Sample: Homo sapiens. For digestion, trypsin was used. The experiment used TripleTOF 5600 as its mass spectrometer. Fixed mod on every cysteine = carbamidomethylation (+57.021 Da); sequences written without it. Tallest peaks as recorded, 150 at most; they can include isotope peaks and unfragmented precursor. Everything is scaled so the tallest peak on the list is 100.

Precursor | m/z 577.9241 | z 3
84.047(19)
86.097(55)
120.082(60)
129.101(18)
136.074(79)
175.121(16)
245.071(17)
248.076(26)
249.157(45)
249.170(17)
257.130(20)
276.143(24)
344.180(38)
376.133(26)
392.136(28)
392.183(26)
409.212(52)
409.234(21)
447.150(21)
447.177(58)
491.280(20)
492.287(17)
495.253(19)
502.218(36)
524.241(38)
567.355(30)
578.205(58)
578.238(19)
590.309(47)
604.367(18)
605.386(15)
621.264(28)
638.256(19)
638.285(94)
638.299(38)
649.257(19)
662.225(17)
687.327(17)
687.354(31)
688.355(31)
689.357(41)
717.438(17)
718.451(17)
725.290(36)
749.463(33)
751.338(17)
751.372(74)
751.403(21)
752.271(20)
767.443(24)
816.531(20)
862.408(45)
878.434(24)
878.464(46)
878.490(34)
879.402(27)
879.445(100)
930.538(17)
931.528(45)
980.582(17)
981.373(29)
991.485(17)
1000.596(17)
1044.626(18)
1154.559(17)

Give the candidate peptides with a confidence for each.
{"SCQAMFQQINDSFR": "99%"}

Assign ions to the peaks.
ion	m/z
y1+	175.121
y3+	409.212
y4+	524.241
y5+	638.285
y6+	751.372
y7+	879.445
y9+	1154.559
b3+	376.133
b8+	981.373
y5-NH3+	621.264
y7-NH3+	862.408
y8-H2O++	495.253
imm(L/I)	86.097
imm(F)	120.082